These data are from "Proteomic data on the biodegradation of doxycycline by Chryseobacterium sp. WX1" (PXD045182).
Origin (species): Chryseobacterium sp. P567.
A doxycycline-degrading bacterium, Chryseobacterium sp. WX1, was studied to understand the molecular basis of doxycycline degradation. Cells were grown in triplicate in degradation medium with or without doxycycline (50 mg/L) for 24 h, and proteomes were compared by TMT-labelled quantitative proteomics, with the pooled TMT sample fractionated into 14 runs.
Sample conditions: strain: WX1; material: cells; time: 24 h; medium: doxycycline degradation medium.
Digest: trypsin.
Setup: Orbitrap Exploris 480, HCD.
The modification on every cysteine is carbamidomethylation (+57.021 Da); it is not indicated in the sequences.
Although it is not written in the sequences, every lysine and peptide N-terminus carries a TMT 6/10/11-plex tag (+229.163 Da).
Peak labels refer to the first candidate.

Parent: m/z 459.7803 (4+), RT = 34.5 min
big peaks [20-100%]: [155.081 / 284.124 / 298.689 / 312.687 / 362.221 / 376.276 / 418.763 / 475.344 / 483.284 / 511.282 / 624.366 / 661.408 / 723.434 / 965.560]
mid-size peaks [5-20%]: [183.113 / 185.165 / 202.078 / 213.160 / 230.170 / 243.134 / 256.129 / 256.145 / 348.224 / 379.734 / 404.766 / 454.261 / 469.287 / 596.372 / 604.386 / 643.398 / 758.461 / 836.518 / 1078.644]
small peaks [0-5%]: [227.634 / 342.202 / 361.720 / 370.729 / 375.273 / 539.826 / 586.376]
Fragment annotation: 362.221 -> b5++, 376.276 -> y1, 312.687 -> b4++, 483.284 -> b7++, 475.344 -> y2, 661.408 -> y4, 624.366 -> b4, 723.434 -> b5, 418.763 -> b6++, 155.081 -> PG internal, 511.282 -> b3, 284.124 -> PGE internal, 965.560 -> b7, 379.734 -> y5++, 256.145 -> b3++, 604.386 -> y3, 230.170 -> tag ion, 758.461 -> y5, 836.518 -> b6, 243.134 -> LE internal, 643.398 -> y4-H2O, 596.372 -> a4, 213.160 -> IV internal, 185.165 -> IV-CO internal, 454.261 -> b2, 1078.644 -> b8, 586.376 -> y3-H2O, 539.826 -> b8++, 370.729 -> y5-H2O++, 342.202 -> VLE internal, 227.634 -> b2++
Leading candidate: SHGIVLELPGEVK
Match probability: 0.99
Runners-up: none found
Molecular formula: C78[13C]8H144N18[15N]2O23
Intensity explained: 88%
Precursor neutral mass: 1835.092 Da
Peptide ends: one end was not made by the enzyme
Order not fixed by the main ion series: S1-H2